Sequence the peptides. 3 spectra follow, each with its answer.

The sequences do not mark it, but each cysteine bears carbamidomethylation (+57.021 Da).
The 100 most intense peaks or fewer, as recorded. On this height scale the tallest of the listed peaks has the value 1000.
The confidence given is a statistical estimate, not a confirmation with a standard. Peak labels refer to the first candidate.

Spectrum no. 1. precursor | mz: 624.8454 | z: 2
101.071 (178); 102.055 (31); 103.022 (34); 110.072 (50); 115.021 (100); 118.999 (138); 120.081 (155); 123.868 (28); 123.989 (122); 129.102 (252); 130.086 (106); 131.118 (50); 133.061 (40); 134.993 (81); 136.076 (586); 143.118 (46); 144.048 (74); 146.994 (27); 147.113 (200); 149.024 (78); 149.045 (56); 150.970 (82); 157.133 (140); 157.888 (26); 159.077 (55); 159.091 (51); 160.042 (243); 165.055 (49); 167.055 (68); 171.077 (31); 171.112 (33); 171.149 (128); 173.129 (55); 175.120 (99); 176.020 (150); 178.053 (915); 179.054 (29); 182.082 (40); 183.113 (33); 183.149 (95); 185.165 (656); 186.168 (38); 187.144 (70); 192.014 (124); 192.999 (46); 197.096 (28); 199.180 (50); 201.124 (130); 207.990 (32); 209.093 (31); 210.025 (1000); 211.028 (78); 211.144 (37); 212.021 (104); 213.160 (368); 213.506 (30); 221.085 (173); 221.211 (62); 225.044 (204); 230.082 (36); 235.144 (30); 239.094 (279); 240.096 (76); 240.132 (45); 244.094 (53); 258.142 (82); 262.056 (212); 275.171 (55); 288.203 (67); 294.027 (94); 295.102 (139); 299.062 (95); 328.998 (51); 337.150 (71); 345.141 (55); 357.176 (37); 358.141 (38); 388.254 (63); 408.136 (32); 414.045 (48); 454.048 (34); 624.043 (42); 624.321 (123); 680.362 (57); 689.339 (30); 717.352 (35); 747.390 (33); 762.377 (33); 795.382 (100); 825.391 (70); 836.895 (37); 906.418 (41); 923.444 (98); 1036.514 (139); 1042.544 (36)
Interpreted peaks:
147.113  y1 +K
275.171  y2 +Q
388.254  y3 +L
680.362  y5 +YE
795.382  y6 +D
923.444  y7 +Q
213.160  b2 +LV
129.102  y1-H2O
130.086  y1-NH3
258.142  y2-NH3
906.418  y7-NH3
185.165  a2
357.176  LQD internal
101.071  immonium Q
102.055  immonium E
136.076  immonium Y
186.168  a2 isotope
ID: LVLQDYELQK - 0.99
Theoretical neutral mass: 1247.6762 Da; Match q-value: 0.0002

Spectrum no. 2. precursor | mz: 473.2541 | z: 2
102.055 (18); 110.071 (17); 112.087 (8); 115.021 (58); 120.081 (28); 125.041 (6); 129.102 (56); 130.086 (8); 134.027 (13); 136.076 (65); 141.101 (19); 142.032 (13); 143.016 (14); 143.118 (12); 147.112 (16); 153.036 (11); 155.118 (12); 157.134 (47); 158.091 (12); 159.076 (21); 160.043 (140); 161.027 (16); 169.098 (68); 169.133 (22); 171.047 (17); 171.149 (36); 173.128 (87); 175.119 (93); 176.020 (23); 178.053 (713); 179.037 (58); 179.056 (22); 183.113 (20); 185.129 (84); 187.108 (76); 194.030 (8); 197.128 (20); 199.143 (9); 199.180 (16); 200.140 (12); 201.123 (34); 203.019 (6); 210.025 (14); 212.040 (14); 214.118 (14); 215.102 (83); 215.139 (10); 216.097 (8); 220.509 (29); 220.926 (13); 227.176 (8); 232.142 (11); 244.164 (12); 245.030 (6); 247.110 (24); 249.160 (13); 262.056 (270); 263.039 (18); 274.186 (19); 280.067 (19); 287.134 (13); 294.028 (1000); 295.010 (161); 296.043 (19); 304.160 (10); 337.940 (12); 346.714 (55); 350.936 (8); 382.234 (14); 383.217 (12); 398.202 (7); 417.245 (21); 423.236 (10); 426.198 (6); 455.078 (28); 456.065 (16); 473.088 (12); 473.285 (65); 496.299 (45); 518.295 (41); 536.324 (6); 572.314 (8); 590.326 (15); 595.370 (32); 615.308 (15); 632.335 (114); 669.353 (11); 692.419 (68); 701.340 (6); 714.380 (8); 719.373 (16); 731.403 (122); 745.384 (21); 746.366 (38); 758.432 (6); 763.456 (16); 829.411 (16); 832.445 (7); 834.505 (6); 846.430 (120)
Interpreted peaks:
175.119  y1 +R
304.160  y2 +E
417.245  y3 +L
518.295  y4 +T
632.335  y5 +N
731.403  y6 +V
846.430  y7 +D
215.102  b2 +VD
158.091  y1-NH3
287.134  y2-NH3
615.308  y5-NH3
714.380  y6-NH3
829.411  y7-NH3
187.108  a2
102.055  immonium E
112.087  immonium R-NH3
ID: VDVNTLER - 0.99
Theoretical neutral mass: 944.4927 Da; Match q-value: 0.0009

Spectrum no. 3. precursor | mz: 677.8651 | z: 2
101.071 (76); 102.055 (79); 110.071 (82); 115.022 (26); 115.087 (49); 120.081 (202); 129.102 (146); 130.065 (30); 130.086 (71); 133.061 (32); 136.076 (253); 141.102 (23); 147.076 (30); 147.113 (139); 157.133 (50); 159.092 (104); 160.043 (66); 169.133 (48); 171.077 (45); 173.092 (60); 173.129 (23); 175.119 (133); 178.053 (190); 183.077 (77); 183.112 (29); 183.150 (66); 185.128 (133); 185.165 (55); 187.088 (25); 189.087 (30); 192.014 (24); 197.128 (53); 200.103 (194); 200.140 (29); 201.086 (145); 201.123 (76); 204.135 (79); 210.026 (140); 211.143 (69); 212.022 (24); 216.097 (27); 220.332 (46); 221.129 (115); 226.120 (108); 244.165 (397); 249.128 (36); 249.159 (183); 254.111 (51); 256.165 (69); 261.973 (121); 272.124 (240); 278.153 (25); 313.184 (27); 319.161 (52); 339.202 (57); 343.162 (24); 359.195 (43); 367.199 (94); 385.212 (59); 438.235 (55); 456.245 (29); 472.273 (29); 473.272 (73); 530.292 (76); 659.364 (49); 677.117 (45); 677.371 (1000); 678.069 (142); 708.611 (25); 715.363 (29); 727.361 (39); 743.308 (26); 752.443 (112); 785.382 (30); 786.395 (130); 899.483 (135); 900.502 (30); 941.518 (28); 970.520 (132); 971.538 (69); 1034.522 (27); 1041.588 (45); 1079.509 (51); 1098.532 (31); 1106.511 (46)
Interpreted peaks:
147.113  y1 +K
244.165  y2 +P
359.195  y3 +D
472.273  y4 +L
715.363  y6 +DQ
786.395  y7 +A
899.483  y8 +L
970.520  y9 +A
201.086  b2 +EA
272.124  b3 +A
385.212  b4 +L
456.245  b5 +A
129.102  y1-H2O
130.086  y1-NH3
183.077  b2-H2O
254.111  b3-H2O
367.199  b4-H2O
438.235  b5-H2O
102.055  a1
173.092  a2
256.165  AAL internal
101.071  immonium Q
ID: EAALALADQLDPK - 0.99
Theoretical neutral mass: 1353.7140 Da; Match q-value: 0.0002

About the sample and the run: Proteins were digested with trypsin. The data come from Orbitrap Fusion. Processing: isotope clusters collapsed and converted to charge 1; other peaks left as measured.